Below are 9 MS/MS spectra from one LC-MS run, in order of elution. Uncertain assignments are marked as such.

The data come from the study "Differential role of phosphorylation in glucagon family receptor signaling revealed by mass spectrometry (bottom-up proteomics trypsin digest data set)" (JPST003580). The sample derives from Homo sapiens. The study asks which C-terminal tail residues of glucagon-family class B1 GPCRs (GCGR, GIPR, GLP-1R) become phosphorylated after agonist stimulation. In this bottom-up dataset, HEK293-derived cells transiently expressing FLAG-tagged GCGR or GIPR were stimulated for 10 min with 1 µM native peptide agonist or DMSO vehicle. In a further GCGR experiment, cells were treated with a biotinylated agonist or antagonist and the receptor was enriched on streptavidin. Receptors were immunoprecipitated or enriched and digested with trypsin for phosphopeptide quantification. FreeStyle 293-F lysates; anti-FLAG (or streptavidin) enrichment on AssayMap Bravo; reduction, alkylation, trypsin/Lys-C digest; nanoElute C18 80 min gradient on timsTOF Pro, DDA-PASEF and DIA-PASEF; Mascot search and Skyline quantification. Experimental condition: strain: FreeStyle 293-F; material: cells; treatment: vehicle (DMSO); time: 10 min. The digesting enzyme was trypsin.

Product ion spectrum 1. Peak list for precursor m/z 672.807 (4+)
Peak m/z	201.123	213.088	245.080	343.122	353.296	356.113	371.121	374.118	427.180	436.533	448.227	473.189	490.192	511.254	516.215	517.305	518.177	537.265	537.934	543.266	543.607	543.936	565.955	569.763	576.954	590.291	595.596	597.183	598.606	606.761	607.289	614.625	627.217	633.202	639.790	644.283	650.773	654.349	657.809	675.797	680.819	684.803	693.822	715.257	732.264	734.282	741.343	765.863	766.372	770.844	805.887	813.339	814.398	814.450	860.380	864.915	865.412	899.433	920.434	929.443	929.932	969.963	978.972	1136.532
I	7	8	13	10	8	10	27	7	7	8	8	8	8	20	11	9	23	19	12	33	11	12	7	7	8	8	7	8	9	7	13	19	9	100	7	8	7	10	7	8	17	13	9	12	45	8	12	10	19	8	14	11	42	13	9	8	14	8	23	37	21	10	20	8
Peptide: (cam)-DSEEDVVETPAVSHDEHTHQEIK, 0.70
Measured neutral mass: 2687.199 Da
Labelled peaks:
| m/z | ion |
|---|---|
| 633.202 | b5 |
| 732.264 | b6 |
| 814.398 | y14(2+) |
| 929.443 | y16(2+) |
| 543.266 | y14(3+) |
| 371.121 | b3-H2O |
| 920.434 | y16-H2O(2+) |
| 518.177 | b4 |
| 511.254 | y8(2+) |
| 978.972 | y17(2+) |
| 680.819 | y11(2+) |
| 865.412 | y15(2+) 13C |
| 805.887 | y14-NH3(2+) |
| 813.339 | b7-H2O |
| 765.863 | y13(2+) |
| 969.963 | y17-H2O(2+) |
| 654.349 | y5 |
| 517.305 | y4 |
| 1136.532 | y9 |
| 864.915 | y15(2+) |
| 576.954 | y15(3+) |
| 473.189 | int. EEDV |
| 374.118 | int. EED |

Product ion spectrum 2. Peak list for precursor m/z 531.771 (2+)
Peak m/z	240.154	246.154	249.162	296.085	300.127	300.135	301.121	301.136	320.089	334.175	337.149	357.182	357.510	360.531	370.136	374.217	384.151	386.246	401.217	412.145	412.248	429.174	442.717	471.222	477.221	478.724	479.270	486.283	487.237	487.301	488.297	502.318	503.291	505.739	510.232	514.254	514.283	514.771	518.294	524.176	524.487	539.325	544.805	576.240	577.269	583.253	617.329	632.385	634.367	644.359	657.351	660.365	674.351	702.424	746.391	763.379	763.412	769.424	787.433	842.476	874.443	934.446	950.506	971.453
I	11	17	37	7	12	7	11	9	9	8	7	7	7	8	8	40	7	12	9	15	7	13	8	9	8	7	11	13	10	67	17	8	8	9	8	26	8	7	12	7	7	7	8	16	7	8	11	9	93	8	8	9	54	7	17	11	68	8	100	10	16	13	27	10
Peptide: (cam)-NQEFLQAR, 0.75
Measured neutral mass: 1061.527 Da
Labelled peaks:
| m/z | ion |
|---|---|
| 634.367 | y5 |
| 763.412 | y6 |
| 487.301 | y4 |
| 374.217 | y3 |
| 246.154 | y2 |
| 746.391 | y6-NH3 |
| 576.240 | b4 |
| 874.443 | y7-NH3 |
| 412.145 | b3-NH3 |
| 429.174 | b3 |
| 300.127 | b2 |
| 617.329 | y5-NH3 |
| 357.182 | y3-NH3 |

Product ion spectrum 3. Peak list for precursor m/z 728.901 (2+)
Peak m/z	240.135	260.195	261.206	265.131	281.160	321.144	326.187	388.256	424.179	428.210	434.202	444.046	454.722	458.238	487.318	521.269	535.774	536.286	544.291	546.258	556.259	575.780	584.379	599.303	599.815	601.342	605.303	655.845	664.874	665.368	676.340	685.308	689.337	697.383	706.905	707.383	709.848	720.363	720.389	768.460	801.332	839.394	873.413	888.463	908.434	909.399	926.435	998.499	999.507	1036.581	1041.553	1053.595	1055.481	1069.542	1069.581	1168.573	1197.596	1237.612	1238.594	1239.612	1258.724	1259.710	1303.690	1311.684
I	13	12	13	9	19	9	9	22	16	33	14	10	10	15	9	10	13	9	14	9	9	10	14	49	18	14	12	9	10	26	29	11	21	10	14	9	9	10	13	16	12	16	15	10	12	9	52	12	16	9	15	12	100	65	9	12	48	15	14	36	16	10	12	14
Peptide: (cam)-AAGFERPSPVQLK, 0.85
Calculated mass: 1455.7834 Da; Measured neutral mass: 1455.787 Da
Labelled peaks:
| m/z | ion |
|---|---|
| 1069.542 | b10 |
| 599.303 | b11(2+) |
| 1197.596 | b11 |
| 428.210 | b8-H2O(2+) |
| 388.256 | y3 |
| 689.337 | b6 |
| 768.460 | y7 |
| 873.413 | b8 |
| 584.379 | y5 |
| 1311.684 | y12-NH3 |
| 720.389 | parent-NH3(2+) |
| 260.195 | y2 |
| 1053.595 | y9 |
| 664.874 | y12(2+) |
| 1036.581 | y9-NH3 |
| 487.318 | y4 |
| 655.845 | b12(2+) |

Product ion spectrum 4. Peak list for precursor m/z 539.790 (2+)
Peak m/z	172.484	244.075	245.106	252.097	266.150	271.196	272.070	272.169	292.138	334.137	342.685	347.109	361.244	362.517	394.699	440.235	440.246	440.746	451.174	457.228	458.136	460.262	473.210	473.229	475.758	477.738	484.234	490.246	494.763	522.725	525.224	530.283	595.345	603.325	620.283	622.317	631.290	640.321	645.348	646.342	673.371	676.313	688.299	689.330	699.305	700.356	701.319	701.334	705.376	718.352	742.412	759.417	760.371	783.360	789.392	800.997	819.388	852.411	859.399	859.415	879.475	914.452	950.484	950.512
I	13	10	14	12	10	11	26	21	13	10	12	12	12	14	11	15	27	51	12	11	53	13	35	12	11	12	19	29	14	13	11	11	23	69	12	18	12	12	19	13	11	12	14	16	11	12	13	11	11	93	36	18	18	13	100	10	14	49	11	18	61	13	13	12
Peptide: (cam)-AAHFFSTLK, 0.80
Measured neutral mass: 1077.565 Da
Labelled peaks:
| m/z | ion |
|---|---|
| 879.475 | y7 |
| 742.412 | y6 |
| 595.345 | y5 |
| 484.234 | b4 |
| 440.235 | y7(2+) |
| 819.388 | b7 |
| 914.452 | b8-H2O |
| 361.244 | y3 |
| 631.290 | b5 |
| 950.512 | y8 |
| 475.758 | y8(2+) |

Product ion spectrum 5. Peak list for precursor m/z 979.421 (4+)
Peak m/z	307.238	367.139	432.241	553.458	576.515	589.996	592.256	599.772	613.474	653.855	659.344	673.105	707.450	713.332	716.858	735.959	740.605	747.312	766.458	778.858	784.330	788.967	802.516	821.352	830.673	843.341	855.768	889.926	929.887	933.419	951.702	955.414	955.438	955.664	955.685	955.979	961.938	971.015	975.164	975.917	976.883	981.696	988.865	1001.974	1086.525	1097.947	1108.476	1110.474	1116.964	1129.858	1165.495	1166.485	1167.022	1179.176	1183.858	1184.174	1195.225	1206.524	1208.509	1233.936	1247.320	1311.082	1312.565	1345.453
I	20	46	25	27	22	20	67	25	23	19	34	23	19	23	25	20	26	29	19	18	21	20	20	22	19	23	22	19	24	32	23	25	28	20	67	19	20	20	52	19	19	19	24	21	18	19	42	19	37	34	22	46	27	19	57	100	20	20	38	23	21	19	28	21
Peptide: unidentified
Measured neutral mass: 3913.655 Da

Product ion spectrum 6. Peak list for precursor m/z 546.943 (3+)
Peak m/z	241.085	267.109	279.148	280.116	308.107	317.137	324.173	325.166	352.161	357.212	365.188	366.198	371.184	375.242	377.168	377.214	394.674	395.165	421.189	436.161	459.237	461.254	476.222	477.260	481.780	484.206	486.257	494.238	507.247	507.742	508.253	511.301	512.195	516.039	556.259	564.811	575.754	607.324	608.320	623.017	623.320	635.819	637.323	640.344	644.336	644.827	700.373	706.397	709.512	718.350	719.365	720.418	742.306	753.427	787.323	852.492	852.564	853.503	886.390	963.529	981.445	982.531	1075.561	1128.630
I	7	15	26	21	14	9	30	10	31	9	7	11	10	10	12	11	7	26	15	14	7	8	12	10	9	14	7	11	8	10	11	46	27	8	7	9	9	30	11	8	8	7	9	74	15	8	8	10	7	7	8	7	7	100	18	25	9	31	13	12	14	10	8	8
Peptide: (cam)-FFC(cam)FQVLEHQVK, 0.70
Measured neutral mass: 1637.807 Da
Labelled peaks:
| m/z | ion |
|---|---|
| 753.427 | y6 |
| 640.344 | y5 |
| 511.301 | y4 |
| 352.161 | b2 |
| 324.173 | a2 |
| 512.195 | b3 |
| 395.165 | int. EHQ |
| 852.492 | y7 |
| 787.323 | b5 |
| 644.336 | y10(2+) |
| 267.109 | int. EH |
| 436.161 | int. C(cam)FQ |
| 484.206 | a3 |
| 308.107 | int. FC(cam) |
| 886.390 | b6 |
| 963.529 | y8-NH3 |
| 377.214 | y6(2+) |
| 494.238 | int. EHQV |
| 508.253 | int. LEHQ |
| 481.780 | y8-H2O(2+) |
| 357.212 | y3-NH3 |
| 623.320 | y5-NH3 |
| 635.819 | y10-NH3(2+) |

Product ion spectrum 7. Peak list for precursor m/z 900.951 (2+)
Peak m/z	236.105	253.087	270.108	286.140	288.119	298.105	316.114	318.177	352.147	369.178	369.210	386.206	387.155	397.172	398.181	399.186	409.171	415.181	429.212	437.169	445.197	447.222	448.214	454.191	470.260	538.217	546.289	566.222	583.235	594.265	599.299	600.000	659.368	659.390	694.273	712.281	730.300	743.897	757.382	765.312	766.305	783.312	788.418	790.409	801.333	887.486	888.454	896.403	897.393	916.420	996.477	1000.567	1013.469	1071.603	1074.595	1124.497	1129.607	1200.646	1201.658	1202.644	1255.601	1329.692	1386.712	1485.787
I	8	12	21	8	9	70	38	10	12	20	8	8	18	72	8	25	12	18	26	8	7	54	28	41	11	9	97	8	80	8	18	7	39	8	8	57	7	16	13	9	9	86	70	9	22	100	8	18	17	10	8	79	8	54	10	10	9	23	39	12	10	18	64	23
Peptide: EE(cam)VGEEAIVELVENGK, 0.35; alternatively E(cam)EVGEEAIVELVENGK, 0.30; alternatively (cam)-EEVGEEAIVELVENGK, 0.05
These differ only in where the modification sits.
Measured neutral mass: 1799.887 Da
Labelled peaks, assuming the first:
| m/z | ion |
|---|---|
| 887.486 | y8 |
| 546.289 | y5 |
| 783.312 | b7-H2O |
| 583.235 | b5-H2O |
| 1000.567 | y9 |
| 397.172 | b3-H2O |
| 788.418 | y7 |
| 298.105 | b2-H2O |
| 1386.712 | y13 |
| 712.281 | b6-H2O |
| 1071.603 | y10 |
| 447.222 | y4 |
| 454.191 | b4-H2O |
| 659.368 | y6 |
| 316.114 | b2 |
| 429.212 | y4-H2O |
| 1485.787 | y14 |
| 1200.646 | y11 |
| 801.333 | b7 |
| 1329.692 | y12 |
| 415.181 | b3 |
| 896.403 | b8-H2O |
| 1124.497 | b10-H2O |
| 1255.601 | b11 |
| 318.177 | y3 |
| 288.119 | a2 |
| 286.140 | int. E(cam)V |
| 1013.469 | b9 |
| 730.300 | b6 |

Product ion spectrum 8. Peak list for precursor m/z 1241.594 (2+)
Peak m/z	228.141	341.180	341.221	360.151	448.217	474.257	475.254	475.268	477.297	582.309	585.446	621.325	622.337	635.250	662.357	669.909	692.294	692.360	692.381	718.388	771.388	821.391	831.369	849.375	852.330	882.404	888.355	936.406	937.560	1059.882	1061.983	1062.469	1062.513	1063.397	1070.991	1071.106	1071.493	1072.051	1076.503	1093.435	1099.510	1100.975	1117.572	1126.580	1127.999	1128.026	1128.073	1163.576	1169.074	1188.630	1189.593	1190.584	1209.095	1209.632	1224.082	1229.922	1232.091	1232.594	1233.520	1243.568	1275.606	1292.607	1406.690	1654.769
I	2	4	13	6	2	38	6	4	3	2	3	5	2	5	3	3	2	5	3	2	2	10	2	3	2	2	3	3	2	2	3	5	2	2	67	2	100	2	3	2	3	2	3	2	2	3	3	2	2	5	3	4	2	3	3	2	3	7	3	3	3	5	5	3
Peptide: NLIPFDQM(ox)TIEDLNEAFPETK via the M+1 peak, 0.25; alternatively NLIPFDQM(ox)TIEDLN(deam)EAFPETK, 0.20; alternatively NLIPFDQ(deam)M(ox)TIEDLNEAFPETK, 0.05
Measured neutral mass: 2481.173 Da (M+1 peak)
Labelled peaks, assuming the first:
| m/z | ion |
|---|---|
| 1071.493 | y18(2+) 13C |
| 1070.991 | y18(2+) |
| 474.257 | y4 |
| 341.221 | b3 |
| 821.391 | y7 |
| 1232.594 | parent-NH3(2+) |
| 692.360 | y6 |
| 621.325 | y5 |
| 635.250 | int. PFDQM(ox) |
| 1292.607 | y11 |
| 1062.469 | y18-NH3(2+) |
| 1061.983 | y18-H2O(2+) |
| 1189.593 | b10 |
| 1232.091 | parent-H2O(2+) |
| 1076.503 | b9 |
| 1163.576 | y10 |
| 882.404 | y15-H2O(2+) |
| 1209.095 | parent-CH4SO(2+) |

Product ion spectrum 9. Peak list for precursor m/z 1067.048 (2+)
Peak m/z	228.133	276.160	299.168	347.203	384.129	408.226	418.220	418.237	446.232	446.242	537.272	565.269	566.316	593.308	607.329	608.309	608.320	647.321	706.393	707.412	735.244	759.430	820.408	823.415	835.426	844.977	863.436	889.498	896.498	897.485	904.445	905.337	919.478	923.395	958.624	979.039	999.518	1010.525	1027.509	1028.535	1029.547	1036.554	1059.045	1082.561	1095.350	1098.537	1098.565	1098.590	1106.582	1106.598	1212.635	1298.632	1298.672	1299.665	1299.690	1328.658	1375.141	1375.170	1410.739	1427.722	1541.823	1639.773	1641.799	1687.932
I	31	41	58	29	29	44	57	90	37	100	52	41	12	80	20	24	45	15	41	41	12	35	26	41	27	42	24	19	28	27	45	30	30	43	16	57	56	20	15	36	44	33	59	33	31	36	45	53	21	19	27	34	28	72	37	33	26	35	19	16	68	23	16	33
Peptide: (cam)-AVAFFLESIAMHDIIAAEK, 0.40
Measured neutral mass: 2132.081 Da
Labelled peaks:
| m/z | ion |
|---|---|
| 446.242 | b4 |
| 418.237 | y4 |
| 593.308 | b5 |
| 299.168 | b3 |
| 537.272 | int. FFLE |
| 1098.565 | y10 |
| 904.445 | b8-H2O |
| 408.226 | int. FFL |
| 706.393 | b6 |
| 276.160 | y2 |
| 759.430 | y7 |
| 228.133 | b2 |
| 1298.672 | y12 |
| 896.498 | y8 |
| 835.426 | b7 |
| 1106.582 | b10 |
| 1427.722 | y13 |
| 1027.509 | y9 |